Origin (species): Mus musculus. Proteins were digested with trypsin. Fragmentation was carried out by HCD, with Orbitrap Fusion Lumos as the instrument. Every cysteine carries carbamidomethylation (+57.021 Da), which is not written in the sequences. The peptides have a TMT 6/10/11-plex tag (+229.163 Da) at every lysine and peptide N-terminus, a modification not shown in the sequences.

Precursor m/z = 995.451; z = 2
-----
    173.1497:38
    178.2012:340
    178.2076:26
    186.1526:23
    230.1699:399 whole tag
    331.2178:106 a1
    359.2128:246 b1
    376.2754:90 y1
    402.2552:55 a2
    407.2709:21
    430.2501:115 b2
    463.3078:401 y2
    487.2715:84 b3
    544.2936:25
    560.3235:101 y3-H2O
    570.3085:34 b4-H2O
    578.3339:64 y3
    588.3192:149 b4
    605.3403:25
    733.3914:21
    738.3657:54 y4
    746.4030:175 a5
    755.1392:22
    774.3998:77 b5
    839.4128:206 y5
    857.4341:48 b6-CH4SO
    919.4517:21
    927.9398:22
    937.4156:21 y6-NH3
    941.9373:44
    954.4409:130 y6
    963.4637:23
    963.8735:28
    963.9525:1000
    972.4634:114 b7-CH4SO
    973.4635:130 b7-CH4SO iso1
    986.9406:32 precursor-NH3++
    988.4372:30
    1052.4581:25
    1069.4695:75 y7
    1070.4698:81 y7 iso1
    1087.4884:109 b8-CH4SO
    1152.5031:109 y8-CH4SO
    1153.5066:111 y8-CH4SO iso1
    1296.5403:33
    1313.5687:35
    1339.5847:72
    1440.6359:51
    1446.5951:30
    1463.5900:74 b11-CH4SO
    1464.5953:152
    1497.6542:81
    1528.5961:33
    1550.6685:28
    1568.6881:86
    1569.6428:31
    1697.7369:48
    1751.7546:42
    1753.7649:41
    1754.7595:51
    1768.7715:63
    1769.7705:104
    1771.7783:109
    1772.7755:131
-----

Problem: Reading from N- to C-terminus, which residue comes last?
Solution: That is lysine (K).

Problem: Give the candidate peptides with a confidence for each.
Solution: EAGTWM[+15.9949]DDTCDSK
Assignment confidence: almost certain